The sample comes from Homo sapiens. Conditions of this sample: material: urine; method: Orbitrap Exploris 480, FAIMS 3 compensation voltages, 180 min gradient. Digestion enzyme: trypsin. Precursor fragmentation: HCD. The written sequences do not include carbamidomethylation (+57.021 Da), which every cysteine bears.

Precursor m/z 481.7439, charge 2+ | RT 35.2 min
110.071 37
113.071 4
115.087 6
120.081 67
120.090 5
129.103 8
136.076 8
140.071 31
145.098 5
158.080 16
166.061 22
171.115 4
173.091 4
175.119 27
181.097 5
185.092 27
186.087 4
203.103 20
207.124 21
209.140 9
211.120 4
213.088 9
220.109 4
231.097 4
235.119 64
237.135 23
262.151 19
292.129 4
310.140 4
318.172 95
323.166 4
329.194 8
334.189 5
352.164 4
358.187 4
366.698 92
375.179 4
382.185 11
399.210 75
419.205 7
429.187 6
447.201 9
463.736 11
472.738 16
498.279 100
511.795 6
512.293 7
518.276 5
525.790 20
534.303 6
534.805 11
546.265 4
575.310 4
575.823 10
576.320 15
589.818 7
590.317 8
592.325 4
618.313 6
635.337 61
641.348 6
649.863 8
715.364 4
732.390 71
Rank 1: ETPHVHSR (very high, 99%)
Bond coverage: 6 of 7 | Protein: Lysosomal alpha-glucosidase (GAA, P10253) | Neutral mass: 961.473 Da | Stretches of unproven order: E1-T2
Fragment ions:
110.07: imm(H)
175.12: y1
203.10: a2
207.12: PH-28 internal
209.14: HV-28 internal
213.09: b2-18
231.10: b2
235.12: PH internal
237.14: HV internal
262.15: y2
310.14: b3-18
318.17: y5(2+)
334.19: PHV internal
358.19: y6-17(2+)
366.70: y6(2+)
382.19: y3-17
399.21: y3
447.20: b4-18
472.74: parent-18(2+)
498.28: y4
546.27: b5-18
618.31: y5-17
635.34: y5
715.36: y6-17
732.39: y6